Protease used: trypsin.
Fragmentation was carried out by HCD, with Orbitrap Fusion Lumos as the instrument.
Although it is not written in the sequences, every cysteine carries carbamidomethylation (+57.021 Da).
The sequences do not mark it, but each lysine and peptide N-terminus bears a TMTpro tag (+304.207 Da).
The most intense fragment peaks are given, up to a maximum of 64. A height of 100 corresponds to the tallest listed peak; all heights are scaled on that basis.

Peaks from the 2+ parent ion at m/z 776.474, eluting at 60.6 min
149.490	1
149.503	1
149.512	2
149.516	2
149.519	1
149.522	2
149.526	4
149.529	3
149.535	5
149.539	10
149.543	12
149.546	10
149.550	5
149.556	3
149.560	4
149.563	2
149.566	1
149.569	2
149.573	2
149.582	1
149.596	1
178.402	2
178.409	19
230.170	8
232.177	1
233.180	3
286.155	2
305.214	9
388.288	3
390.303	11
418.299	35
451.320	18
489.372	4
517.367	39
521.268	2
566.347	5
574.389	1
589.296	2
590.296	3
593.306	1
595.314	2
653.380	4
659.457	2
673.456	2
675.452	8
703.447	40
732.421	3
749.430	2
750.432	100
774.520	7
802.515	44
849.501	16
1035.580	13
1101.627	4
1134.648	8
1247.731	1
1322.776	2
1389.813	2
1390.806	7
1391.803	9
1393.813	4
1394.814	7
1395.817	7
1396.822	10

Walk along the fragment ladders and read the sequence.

Since the precursor at m/z 776.474 has charge 2+, its neutral mass is 1550.933 Da.

In the y series, reading runs from the C-terminus and begins at water plus a proton (19.018):
y1 451.320: +432.302 = K(+304.21)
y2 566.347: +115.027 = D
y3 653.380: +87.033 = S
y4 750.432: +97.052 = P
y5 849.501: +99.069 = V
y6 1035.580: +186.079 = W
y7 1134.648: +99.068 = V
Going from the last y ion to the whole peptide (MH+): 417.29 = L/I with the terminal +304.21

b ladder, starting at 1.007 for a proton, read from the N-terminus:
b1 418.299: +417.292 = L/I with the terminal +304.21
b2 517.367: +99.068 = V
b3 703.447: +186.080 = W
b4 802.515: +99.068 = V
b 1101.627: +299.112 = a gap, left open
MH+ minus water minus the last b ion: 432.30 = K(+304.21)

Match = LVWVPSDK, mass (calc.) = 1550.932 Da. The ladders do not distinguish L from I.

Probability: 99%
Labelled peaks: 750.432 (y4), 802.515 (b4), 703.447 (b3), 517.367 (b2), 418.299 (b1), 451.320 (y1), 849.501 (y5), 1035.580 (y6), 390.303 (a1), 305.214 (cleaved tag), 675.452 (a3), 1134.648 (y7), 774.520 (a4), 566.347 (y2), 1101.627 (b7), 489.372 (a2), 653.380 (y3), 732.421 (y4-H2O), 286.155 (int(VW))